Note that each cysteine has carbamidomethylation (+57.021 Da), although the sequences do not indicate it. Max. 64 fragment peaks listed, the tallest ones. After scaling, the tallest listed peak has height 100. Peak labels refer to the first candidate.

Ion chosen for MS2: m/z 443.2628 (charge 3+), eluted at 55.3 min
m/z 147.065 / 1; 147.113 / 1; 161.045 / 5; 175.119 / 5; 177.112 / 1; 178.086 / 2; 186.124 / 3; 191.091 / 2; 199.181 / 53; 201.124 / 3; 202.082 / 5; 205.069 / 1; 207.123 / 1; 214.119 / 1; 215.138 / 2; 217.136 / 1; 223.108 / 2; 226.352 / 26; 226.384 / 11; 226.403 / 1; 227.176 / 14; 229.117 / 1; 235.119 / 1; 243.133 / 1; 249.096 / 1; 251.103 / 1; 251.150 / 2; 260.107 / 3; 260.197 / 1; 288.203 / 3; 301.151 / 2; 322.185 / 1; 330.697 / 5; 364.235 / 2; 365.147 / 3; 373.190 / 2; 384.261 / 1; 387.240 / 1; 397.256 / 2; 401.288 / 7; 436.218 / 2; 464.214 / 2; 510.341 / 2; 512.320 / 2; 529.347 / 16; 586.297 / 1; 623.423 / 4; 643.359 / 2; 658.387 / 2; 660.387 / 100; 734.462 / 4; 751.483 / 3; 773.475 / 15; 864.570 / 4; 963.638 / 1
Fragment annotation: 147.113 = y1 +K, 260.197 = y2 +I, 397.256 = y3 +H, 510.341 = y4 +L, 623.423 = y5 +L, 751.483 = y6 +Q, 864.570 = y7 +I, 963.638 = y8 +V, 251.103 = b2 +YS, 365.147 = b3 +N, 464.214 = b4 +V, 734.462 = y6-NH3, 223.108 = a2, 436.218 = a4
Proposed sequence: YSNVIQLLHIK
Confidence: fairly high
Error: +0.5 ppm

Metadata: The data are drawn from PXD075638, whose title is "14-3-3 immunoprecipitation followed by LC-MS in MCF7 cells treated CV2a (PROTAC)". The analysed material came from Homo sapiens. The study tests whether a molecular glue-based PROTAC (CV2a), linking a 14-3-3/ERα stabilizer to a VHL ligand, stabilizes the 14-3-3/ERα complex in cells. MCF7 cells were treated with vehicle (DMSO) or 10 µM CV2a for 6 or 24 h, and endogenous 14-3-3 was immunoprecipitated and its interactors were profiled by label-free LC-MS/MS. Sample conditions: strain: MCF7; material: cells; extract: pan-14-3-3 immunoprecipitation. Digestion of the proteins employed trypsin. MS2 spectra: HCD, acquired on Orbitrap Exploris 480.